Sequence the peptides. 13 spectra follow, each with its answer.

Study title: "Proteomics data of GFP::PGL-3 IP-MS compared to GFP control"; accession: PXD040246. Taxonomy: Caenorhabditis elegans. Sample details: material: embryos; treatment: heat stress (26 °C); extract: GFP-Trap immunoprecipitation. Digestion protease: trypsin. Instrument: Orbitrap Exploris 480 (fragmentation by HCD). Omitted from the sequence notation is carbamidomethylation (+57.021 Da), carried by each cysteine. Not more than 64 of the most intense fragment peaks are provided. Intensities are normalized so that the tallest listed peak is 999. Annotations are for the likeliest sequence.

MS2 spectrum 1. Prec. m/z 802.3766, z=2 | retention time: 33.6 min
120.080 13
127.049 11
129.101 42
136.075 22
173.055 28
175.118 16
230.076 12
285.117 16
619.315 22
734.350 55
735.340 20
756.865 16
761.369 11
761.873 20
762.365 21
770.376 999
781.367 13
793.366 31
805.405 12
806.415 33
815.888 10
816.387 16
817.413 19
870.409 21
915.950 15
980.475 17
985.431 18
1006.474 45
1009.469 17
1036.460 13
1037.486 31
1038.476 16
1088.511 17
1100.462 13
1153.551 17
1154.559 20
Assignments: y(1) +R = 175.118, y(8) = 870.409, y(9) +D = 985.431, y(10) +D = 1100.462, b(5) = 619.315, b(6) +D = 734.350, b(8) +VF = 980.475, b(10) +SS = 1154.559, y(8)-CH4SO = 806.415, y(10)-CH4SO = 1036.460, b(7)-NH3 = 816.387, prec-CH4SO²⁺ = 770.376, prec-H2O²⁺ = 793.366, Imm-F = 120.080, Imm-Y = 136.075
Hits: {"YALRDDVFSSAM[+15.9949]GR": "fairly confident, 90%"}
Intensity explained: 76%
Cleavages seen: 6 of 13
Order not fixed by the main ion series: Y1-R4, V7-F8, A11-G13

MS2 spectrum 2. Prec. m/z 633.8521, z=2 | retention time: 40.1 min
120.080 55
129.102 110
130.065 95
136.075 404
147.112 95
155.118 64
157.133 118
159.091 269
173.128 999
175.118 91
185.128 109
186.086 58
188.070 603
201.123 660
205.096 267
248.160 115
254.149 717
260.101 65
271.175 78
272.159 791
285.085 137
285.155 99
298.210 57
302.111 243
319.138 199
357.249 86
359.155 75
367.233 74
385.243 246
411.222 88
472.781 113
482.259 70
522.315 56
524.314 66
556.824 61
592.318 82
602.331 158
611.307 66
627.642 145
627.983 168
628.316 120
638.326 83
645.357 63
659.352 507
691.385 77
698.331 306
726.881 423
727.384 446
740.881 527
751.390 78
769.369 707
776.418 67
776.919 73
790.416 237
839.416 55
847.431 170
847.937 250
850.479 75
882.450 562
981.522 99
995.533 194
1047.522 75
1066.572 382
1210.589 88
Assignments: y(1) +K = 147.112, y(2) +T = 248.160, y(3) +Y = 411.222, y(4) +A = 482.259, y(6) +SE = 698.331, y(7) +A = 769.369, y(8) +I = 882.450, y(9) +L = 995.533, y(10) +A = 1066.572, b(2) +SI = 201.123, b(3) +A = 272.159, b(4) +L = 385.243, y(1)-H2O = 129.102, b(3)-H2O = 254.149, b(4)-H2O = 367.233, a(2) = 173.128, a(4) = 357.249, int IA-CO = 157.133, int IA = 185.128, int IAL = 298.210, int ASEA = 359.155, Imm-Y = 136.075
Hits: {"SIALIASEAYTK": "confident, 99%"}
Intensity explained: 51%
Cleavages seen: 9 of 11
Order not fixed by the main ion series: S1-I2, S7-E8

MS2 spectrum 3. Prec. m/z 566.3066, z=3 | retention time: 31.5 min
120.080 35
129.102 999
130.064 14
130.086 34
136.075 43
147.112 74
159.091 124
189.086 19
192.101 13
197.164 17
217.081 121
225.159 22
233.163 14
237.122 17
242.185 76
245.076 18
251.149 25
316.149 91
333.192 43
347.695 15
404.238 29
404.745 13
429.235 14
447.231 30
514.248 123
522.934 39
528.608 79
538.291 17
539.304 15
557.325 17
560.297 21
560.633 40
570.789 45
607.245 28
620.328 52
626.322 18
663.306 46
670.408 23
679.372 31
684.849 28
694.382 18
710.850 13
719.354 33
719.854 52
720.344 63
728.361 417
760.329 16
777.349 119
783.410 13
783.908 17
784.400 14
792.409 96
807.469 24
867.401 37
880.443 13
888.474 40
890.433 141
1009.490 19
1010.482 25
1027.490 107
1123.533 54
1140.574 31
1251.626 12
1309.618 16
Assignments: y(1) +K = 147.112, y(2) +W = 333.192, y(3) +N = 447.231, y(5) +SE = 663.306, y(6) +N = 777.349, y(7) +L = 890.433, y(8) +H = 1027.490, y(8)²⁺ = 514.248, y(9) +L = 1140.574, y(9)²⁺ = 570.789, y(10)²⁺ +V = 620.328, y(11)²⁺ +E = 684.849, y(12)²⁺ +S = 728.361, y(13)²⁺ +K = 792.409, y(13)³⁺ = 528.608, b(2) +LK = 242.185, b(5) +SEV = 557.325, b(6) +L = 670.408, b(7) +H = 807.469, b(7)²⁺ = 404.238, y(1)-H2O = 129.102, y(1)-NH3 = 130.086, y(6)-NH3 = 760.329, y(12)-H2O²⁺ = 719.354, y(12)-NH3²⁺ = 719.854, y(13)-H2O²⁺ = 783.410, b(2)-NH3 = 225.159, prec-H2O³⁺ = 560.297, prec-NH3³⁺ = 560.633, int SE-CO = 189.086, int SE = 217.081, int LH = 251.149, int SEV = 316.149, int SEVL = 429.235, Imm-W = 159.091, y(13)-H2O²⁺ iso1 = 783.908
Hits: {"LKSEVLHLNSENWK": "confident, 99%"}
Intensity explained: 83%
Cleavages seen: 12 of 13
Order not fixed by the main ion series: S10-E11

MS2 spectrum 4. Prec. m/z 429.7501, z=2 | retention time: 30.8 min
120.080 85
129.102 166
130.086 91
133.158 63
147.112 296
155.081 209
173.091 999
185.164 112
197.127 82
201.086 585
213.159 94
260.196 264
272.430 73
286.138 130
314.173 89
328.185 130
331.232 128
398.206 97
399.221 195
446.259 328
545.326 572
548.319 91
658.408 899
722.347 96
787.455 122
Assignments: y(1) +K = 147.112, y(2) +L = 260.196, y(3) +A = 331.232, y(4) +D = 446.259, y(5) +V = 545.326, y(6) +I = 658.408, y(7) +E = 787.455, b(2) +AE = 201.086, b(3) +I = 314.173, y(1)-H2O = 129.102, y(1)-NH3 = 130.086, a(2) = 173.091, int IV-CO = 185.164, int IV = 213.159, int VDA = 286.138, int IVD = 328.185, int IVDA = 399.221
Hits: {"AEIVDALK": "confident, 99%"}
Intensity explained: 87%
Cleavages seen: 7 of 7
Order not fixed by the main ion series: none

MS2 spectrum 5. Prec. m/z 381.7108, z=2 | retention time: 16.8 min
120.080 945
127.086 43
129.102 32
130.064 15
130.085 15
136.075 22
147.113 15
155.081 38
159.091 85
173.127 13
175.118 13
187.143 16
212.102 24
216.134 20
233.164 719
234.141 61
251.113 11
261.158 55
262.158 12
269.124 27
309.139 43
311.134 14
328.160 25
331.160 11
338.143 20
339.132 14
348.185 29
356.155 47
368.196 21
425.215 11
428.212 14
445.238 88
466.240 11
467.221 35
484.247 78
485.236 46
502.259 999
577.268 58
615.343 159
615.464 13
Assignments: y(1) +K = 147.113, y(2) +S = 234.141, y(3) +N = 348.185, y(4) +P = 445.238, y(5) +G = 502.259, y(6) +I = 615.343, b(2) +FI = 261.158, y(1)-H2O = 129.102, y(1)-NH3 = 130.085, y(2)-H2O = 216.134, y(3)-NH3 = 331.160, y(4)-NH3 = 428.212, y(5)-H2O = 484.247, y(5)-NH3 = 485.236, a(2) = 233.164, int GP-CO = 127.086, int GP = 155.081, int PN = 212.102, int GPN = 269.124, int GPNS = 356.155, Imm-F = 120.080
Hits: {"FIGPNSK": "confident, 99%"}
Intensity explained: 88%
Cleavages seen: 6 of 6
Order not fixed by the main ion series: none

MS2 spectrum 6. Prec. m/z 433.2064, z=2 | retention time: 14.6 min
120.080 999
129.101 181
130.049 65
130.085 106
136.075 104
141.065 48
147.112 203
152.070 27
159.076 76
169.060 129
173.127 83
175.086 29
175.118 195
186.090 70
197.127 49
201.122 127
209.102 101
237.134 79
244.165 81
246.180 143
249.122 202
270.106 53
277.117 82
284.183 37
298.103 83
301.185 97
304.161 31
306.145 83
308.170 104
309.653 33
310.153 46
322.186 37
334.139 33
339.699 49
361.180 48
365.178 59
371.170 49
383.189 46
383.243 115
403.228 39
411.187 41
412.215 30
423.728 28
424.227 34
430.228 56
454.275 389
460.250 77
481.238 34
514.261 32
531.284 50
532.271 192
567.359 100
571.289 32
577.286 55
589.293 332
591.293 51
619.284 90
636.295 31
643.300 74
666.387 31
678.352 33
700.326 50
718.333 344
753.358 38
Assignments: y(1) +R = 175.118, y(2) +E = 304.161, y(3) +V = 403.228, y(4) +E = 532.271, y(5) +G = 589.293, y(6) +E = 718.333, b(2) +FE = 277.117, b(3) +G = 334.139, y(4)-H2O = 514.261, y(6)-H2O = 700.326, a(2) = 249.122, a(3) = 306.145, Imm-F = 120.080
Hits: {"FEGEVER": "confident, 99%"}
Intensity explained: 41%
Cleavages seen: 6 of 6
Order not fixed by the main ion series: none

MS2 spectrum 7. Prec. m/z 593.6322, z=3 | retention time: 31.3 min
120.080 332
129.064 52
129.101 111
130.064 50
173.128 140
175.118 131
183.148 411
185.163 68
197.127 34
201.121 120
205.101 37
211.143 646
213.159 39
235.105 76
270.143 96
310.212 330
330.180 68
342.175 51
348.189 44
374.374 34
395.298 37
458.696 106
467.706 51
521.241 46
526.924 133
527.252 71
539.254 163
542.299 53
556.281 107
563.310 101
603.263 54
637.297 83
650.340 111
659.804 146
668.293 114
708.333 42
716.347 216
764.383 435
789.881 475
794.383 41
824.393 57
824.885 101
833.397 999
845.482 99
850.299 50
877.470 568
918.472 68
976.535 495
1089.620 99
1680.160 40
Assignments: y(1) +R = 175.118, y(4) +YSN = 539.254, y(5) +E = 668.293, y(7)²⁺ +EH = 467.706, y(9)²⁺ +RD = 603.263, y(10)²⁺ +I = 659.804, y(11)²⁺ +I = 716.347, y(12)²⁺ +F = 789.881, y(12)³⁺ = 526.924, y(13)²⁺ +S = 833.397, b(2) +IS = 201.121, b(3) +F = 348.189, b(7) = 845.482, y(4)-H2O = 521.241, y(7)-H2O²⁺ = 458.696, y(13)-H2O²⁺ = 824.393, y(13)-NH3²⁺ = 824.885, b(3)-H2O = 330.180, a(2) = 173.128, int SF = 235.105, Imm-F = 120.080
Hits: {"ISFIIRDEHEYSNR": "confident, 99%"}
Intensity explained: 46%
Cleavages seen: 9 of 13
Order not fixed by the main ion series: R6-D7, E8-H9, Y11-N13

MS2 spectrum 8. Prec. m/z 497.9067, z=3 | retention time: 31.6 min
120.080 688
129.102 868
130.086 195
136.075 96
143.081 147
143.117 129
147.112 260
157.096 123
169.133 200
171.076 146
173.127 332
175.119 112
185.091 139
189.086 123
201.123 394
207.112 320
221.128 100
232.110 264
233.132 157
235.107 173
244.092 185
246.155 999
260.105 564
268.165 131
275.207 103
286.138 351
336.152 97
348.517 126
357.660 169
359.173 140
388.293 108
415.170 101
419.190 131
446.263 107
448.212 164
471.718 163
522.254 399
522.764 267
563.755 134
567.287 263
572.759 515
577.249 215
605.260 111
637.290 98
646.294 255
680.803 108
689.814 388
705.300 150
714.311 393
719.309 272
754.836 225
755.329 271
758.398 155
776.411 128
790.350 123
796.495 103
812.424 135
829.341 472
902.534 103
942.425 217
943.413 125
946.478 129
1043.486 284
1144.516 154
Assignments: y(1) +R = 175.119, y(2) +A = 246.155, y(4) +SD = 448.212, y(5) +E = 577.249, y(6) +H = 714.311, y(6)²⁺ = 357.660, y(7) +D = 829.341, y(7)²⁺ = 415.170, y(8) +L = 942.425, y(8)²⁺ = 471.718, y(9) +T = 1043.486, y(10) +T = 1144.516, y(10)²⁺ = 572.759, y(11)²⁺ +F = 646.294, y(12)²⁺ +S = 689.814, b(2) +IS = 201.123, y(10)-H2O²⁺ = 563.755, y(11)-H2O²⁺ = 637.290, y(12)-H2O²⁺ = 680.803, a(2) = 173.127, int SF-CO = 207.112, int SF = 235.107, int SFT = 336.152, Imm-F = 120.080
Hits: {"ISFTTLDHESDAR": "confident, 99%"}
Intensity explained: 47%
Cleavages seen: 11 of 12
Order not fixed by the main ion series: S10-D11

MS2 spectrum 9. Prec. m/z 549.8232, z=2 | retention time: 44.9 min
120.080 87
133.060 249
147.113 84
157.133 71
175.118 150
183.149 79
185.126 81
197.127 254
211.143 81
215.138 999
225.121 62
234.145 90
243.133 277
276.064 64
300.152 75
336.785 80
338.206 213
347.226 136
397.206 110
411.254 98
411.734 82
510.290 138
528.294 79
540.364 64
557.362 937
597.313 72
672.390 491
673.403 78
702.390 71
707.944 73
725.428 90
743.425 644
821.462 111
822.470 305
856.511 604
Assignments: y(1) +K = 147.113, y(2) +S = 234.145, y(3) +L = 347.226, y(5) +PL = 557.362, y(6) +D = 672.390, y(7) +A = 743.425, y(8) +L = 856.511, b(2) +EI = 243.133, y(7)-H2O = 725.428, b(2)-H2O = 225.121, b(3)-H2O = 338.206, a(2) = 215.138, int LA-CO = 157.133, int PL-CO = 183.149, int LA = 185.126, int PL = 211.143, int LAD = 300.152, int LADP = 397.206
Hits: {"EILADPLLSK": "confident, 99%"}
Intensity explained: 71%
Cleavages seen: 7 of 9
Order not fixed by the main ion series: E1-I2, P6-L7

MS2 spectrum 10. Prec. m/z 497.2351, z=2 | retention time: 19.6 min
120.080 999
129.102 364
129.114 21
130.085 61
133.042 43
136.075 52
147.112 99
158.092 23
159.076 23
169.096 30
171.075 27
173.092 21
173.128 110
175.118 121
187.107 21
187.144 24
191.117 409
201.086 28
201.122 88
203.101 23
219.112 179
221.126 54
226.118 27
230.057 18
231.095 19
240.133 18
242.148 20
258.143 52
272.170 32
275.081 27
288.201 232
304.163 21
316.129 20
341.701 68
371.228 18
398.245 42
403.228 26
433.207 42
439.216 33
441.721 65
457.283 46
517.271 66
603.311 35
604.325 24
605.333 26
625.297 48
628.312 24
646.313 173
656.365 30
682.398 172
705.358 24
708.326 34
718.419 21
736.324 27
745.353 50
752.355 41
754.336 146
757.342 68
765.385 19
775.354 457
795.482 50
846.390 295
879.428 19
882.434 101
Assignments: y(1) +R = 175.118, y(2) +L = 288.201, y(3) +D = 403.228, y(4) +N = 517.271, y(5) +E = 646.313, y(6) +E = 775.354, y(7) +A = 846.390, b(2) +FA = 219.112, y(1)-NH3 = 158.092, y(6)-H2O = 757.342, a(2) = 191.117, int AE-CO = 173.092, int AE = 201.086, Imm-F = 120.080, Imm-R = 129.114
Hits: {"FAEENDLR": "confident, 99%"}
Intensity explained: 56%
Cleavages seen: 7 of 7
Order not fixed by the main ion series: none

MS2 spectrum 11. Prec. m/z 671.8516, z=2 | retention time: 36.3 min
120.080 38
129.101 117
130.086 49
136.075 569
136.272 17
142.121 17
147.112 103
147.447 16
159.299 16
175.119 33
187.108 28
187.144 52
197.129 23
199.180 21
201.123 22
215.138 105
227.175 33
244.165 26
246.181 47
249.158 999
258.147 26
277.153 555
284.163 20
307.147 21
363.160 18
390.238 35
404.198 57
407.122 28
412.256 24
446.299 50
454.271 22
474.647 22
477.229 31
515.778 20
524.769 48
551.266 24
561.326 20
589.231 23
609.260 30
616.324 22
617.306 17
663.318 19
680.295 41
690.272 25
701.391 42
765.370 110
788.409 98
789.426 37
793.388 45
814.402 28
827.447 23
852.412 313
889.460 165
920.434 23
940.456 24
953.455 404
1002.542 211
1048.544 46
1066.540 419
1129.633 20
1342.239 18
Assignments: y(1) +K = 147.112, y(2) +V = 246.181, y(4) +SI = 446.299, y(5) +D = 561.326, y(7) +GM[+15.9949] = 765.370, y(8) +S = 852.412, y(9) +T = 953.455, y(9)²⁺ = 477.229, y(10) +L = 1066.540, b(2) +YI = 277.153, b(3) +L = 390.238, y(1)-H2O = 129.101, y(1)-NH3 = 130.086, y(8)-CH4SO = 788.409, y(9)-CH4SO = 889.460, y(10)-CH4SO = 1002.542, y(10)-H2O = 1048.544, y(10)-H2O²⁺ = 524.769, b(9)-CH4SO = 920.434, a(2) = 249.158, int LT-CO = 187.144, int LT-H2O = 197.129, int IL-CO = 199.180, int SI = 201.123, int LT = 215.138, int IL = 227.175, int SGM[+15.9949]D = 407.122, Imm-Y = 136.075
Hits: {"YILTSGM[+15.9949]DSIVK": "confident, 99%"}
Intensity explained: 85%
Cleavages seen: 8 of 11
Order not fixed by the main ion series: Y1-I2, G6-M7, S9-I10

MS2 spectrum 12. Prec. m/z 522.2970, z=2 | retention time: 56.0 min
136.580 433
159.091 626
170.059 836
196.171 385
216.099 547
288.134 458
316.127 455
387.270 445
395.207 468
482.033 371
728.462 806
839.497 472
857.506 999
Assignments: y(3) +VIR = 387.270, y(6) +IID = 728.462, y(7) +E = 857.506, b(2) +WE = 316.127, y(7)-H2O = 839.497, a(2) = 288.134, Imm-W = 159.091
Hits: {"WEIIDVIR": "fairly confident, 90%"}
Intensity explained: 58%
Cleavages seen: 3 of 7
Order not fixed by the main ion series: I3-D5, V6-R8

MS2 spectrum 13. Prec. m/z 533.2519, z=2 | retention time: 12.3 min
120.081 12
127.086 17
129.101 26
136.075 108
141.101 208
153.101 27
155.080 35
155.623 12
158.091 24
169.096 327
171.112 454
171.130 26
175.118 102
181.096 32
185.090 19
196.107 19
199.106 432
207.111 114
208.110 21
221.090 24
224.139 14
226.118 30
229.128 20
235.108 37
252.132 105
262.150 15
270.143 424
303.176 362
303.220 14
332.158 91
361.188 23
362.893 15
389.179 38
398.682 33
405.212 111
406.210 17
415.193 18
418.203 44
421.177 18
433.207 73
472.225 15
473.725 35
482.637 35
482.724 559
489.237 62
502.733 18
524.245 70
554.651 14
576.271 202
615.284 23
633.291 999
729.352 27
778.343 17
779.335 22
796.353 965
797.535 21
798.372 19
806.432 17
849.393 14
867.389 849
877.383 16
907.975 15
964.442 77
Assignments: y(1) +R = 175.118, y(3) +GA = 303.176, y(4) +D = 418.203, y(5) +A = 489.237, y(6) +S = 576.271, y(7) +G = 633.291, y(8) +Y = 796.353, y(8)²⁺ = 398.682, y(9) +A = 867.389, y(10) +P = 964.442, y(10)²⁺ = 482.724, b(2) +TP = 199.106, b(3) +A = 270.143, b(4) +Y = 433.207, y(1)-NH3 = 158.091, y(2)-NH3 = 229.128, y(7)-H2O = 615.284, y(8)-H2O = 778.343, b(2)-H2O = 181.096, b(3)-H2O = 252.132, b(4)-H2O = 415.193, a(2) = 171.112, a(4) = 405.212, prec-H2O²⁺ = 524.245, int PA-CO = 141.101, int PA = 169.096, int AY-CO = 207.111, int YG = 221.090, int AY = 235.108, int PAY = 332.158, int PAYG = 389.179, Imm-Y = 136.075
Hits: {"TPAYGSADGAR": "confident, 99%"}
Intensity explained: 92%
Cleavages seen: 9 of 10
Order not fixed by the main ion series: G9-A10